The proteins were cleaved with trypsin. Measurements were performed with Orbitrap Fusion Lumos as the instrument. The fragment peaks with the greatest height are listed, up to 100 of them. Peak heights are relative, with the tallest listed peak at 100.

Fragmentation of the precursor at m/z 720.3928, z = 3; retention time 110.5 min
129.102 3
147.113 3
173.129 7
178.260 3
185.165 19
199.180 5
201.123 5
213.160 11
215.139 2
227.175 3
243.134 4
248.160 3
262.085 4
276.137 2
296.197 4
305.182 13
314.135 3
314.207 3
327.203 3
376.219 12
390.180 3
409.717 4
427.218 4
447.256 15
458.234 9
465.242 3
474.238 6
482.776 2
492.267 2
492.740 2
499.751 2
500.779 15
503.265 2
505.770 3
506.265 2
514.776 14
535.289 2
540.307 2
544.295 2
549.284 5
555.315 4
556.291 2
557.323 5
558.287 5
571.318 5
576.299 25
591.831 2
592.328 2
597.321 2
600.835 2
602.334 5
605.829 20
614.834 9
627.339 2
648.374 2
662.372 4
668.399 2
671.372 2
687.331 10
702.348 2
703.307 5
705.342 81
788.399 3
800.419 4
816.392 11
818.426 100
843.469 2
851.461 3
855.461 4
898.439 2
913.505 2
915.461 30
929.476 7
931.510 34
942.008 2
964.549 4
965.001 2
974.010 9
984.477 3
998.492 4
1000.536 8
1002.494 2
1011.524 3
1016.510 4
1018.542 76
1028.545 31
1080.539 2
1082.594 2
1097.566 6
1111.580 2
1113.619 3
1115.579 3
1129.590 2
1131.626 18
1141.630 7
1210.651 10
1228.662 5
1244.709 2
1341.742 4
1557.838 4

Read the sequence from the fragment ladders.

With m/z 720.3928 and charge 3+, the precursor has a neutral mass of 2158.157 Da.

y ions, from the C-terminus, starting at water plus a proton (19.018):
y1 147.113: +128.095 = K
y2 248.160: +101.047 = T
y3 305.182: +57.022 = G
y4 376.219: +71.037 = A
y5 447.256: +71.037 = A
y6 576.299: +129.043 = E
y7 705.342: +129.043 = E
y8 818.426: +113.084 = L/I
y9 931.510: +113.084 = L/I
y10 1018.542: +87.032 = S
y11 1131.626: +113.084 = L/I
y12 1244.709: +113.083 = L/I
y? 1557.838: +313.129 = residues not identified by this step
The last y ion falls 601.33 short of MH+, which corresponds to residues not identified by this step

Reading the b ions from the N-terminus, with a proton (1.007) as the start:
b2 213.160: +212.153 = perhaps L/I + V (order unknown)
b3 327.203: +114.043 = N
b4 474.238: +147.035 = M(+15.99)
b5 602.334: +128.096 = K
b? 915.461: +313.127 = residues not identified by this step
b? 1028.545: +113.084 = L/I
b? 1141.630: +113.085 = L/I
b? 1228.662: +87.032 = S
b? 1341.742: +113.080 = L/I

Reading, N- to C-terminus: [gap 212.153]NM(ox)K[gap 313.127]LLSLLEEAAGTK (unresolved stretches are given as masses). Any L could be I.

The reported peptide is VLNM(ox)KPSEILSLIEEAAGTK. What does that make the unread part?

VL weighs 212.152, for the gap of 212.153.
PSE weighs 313.127, for the gap of 313.127.
The peptide's calculated mass is 2158.156 Da.

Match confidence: very strong
Marked peaks:
| m/z | ion |
|---|---|
| 129.102 | y1-H2O |
| 147.113 | y1 |
| 173.129 | internal LS-CO |
| 185.165 | a2 |
| 199.180 | internal IL-CO |
| 201.123 | internal LS |
| 213.160 | b2 |
| 215.139 | internal EI-CO |
| 227.175 | internal IL |
| 243.134 | internal EI |
| 248.160 | y2 |
| 262.085 | internal NM(ox) |
| 276.137 | internal M(ox)K |
| 296.197 | internal ILS-H2O |
| 305.182 | y3 |
| 314.135 | internal PSE |
| 314.207 | internal ILS |
| 327.203 | b3 |
| 376.219 | y4 |
| 390.180 | internal NM(ox)K |
| 409.717 | y8 2+ |
| 427.218 | internal PSEI |
| 447.256 | y5 |
| 458.234 | b8 2+ |
| 474.238 | b4 |
| 503.265 | internal LNM(ox)K |
| 505.770 | b9-H2O 2+ |
| 506.265 | b9-NH3 2+ |
| 514.776 | b9 2+ |
| 540.307 | internal PSEIL |
| 558.287 | y6-H2O |
| 571.318 | b10 2+ |
| 576.299 | y6 |
| 602.334 | b5 |
| 605.829 | b11-H2O 2+ |
| 614.834 | b11 2+ |
| 627.339 | internal PSEILS |
| 662.372 | b12-H2O 2+ |
| 671.372 | b12 2+ |
| 687.331 | y7-H2O |
| 705.342 | y7 |
| 800.419 | y8-H2O |
| 818.426 | y8 |
| 843.469 | y16 2+ |
| 851.461 | b8-CH4SO |
| 898.439 | b8-NH3 |
| 913.505 | y9-H2O |
| 915.461 | b8 |
| 931.510 | y9 |
| 942.008 | y18-CH4SO 2+ |
| 964.549 | b9-CH4SO |
| 965.001 | y18-H2O 2+ |
| 974.010 | y18 2+ |
| 1000.536 | y10-H2O |
| 1011.524 | b9-NH3 |
| 1018.542 | y10 |
| 1028.545 | b9 |
| 1113.619 | y11-H2O |
| 1131.626 | y11 |
| 1141.630 | b10 |
| 1210.651 | b11-H2O |
| 1228.662 | b11 |
| 1244.709 | y12 |
| 1341.742 | b12 |
| 1557.838 | y15 |